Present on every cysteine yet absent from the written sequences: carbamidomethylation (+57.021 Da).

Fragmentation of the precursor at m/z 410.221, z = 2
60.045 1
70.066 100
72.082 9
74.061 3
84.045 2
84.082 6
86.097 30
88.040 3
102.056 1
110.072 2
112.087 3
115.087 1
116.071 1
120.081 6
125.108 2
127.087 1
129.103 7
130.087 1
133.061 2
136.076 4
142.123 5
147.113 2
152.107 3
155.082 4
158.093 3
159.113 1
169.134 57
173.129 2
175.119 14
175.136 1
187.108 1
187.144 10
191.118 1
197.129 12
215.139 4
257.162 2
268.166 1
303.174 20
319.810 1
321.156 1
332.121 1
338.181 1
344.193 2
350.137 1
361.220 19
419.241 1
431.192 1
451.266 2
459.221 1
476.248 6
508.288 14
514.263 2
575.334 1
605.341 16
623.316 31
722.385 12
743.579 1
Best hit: PVDFSVR
Chance of being right: 85%
Intensity explained: 66%
Measured neutral mass: 818.427 Da
Marked peaks: immonium S = 60.045 | immonium P = 70.066 | immonium V = 72.082 | immonium D = 88.040 | immonium R-NH3 = 112.087 | immonium F = 120.081 | y1-NH3+ = 158.093 | int SV-CO = 159.113 | a2+ = 169.134 | y1+ = 175.119 | int SV = 187.108 | b2+ = 197.129 | y2-NH3+ = 257.162 | y3-NH3+ = 344.193 | int DFS = 350.137 | y3+ = 361.220 | b4+ = 459.221 | y4+ = 508.288 | y5+ = 623.316 | y6+ = 722.385

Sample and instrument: Proteolysis: trypsin. The mass spectrometer used was Q Exactive HF, with HCD as the fragmentation method.